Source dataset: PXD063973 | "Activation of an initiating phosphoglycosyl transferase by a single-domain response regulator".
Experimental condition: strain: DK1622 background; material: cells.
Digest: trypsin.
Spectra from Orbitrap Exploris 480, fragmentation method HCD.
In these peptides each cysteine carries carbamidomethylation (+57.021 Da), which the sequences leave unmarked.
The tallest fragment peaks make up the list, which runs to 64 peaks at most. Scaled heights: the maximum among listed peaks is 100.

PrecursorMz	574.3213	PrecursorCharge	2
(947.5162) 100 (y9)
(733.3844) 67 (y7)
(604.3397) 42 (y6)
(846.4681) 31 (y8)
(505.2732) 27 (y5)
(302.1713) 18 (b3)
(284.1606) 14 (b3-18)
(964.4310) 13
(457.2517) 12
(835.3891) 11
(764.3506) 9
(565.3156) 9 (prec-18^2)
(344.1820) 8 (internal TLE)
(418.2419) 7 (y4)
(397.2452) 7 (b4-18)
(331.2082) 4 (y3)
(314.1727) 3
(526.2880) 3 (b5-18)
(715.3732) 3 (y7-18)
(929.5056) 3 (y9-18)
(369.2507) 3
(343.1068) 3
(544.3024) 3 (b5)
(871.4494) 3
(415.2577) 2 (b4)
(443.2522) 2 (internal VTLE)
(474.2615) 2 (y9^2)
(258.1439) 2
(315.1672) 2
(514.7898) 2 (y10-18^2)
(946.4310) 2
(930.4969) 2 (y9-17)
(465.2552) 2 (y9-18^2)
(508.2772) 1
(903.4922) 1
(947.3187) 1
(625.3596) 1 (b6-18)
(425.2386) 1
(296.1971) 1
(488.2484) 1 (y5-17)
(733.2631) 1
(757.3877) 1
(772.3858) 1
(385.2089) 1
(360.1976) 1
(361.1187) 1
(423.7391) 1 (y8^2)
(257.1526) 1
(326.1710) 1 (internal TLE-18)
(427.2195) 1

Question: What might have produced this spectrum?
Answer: TVTLEVSSGVR [0.99]

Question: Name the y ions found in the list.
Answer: y3, y4, y5, y6, y7, y8 and y9.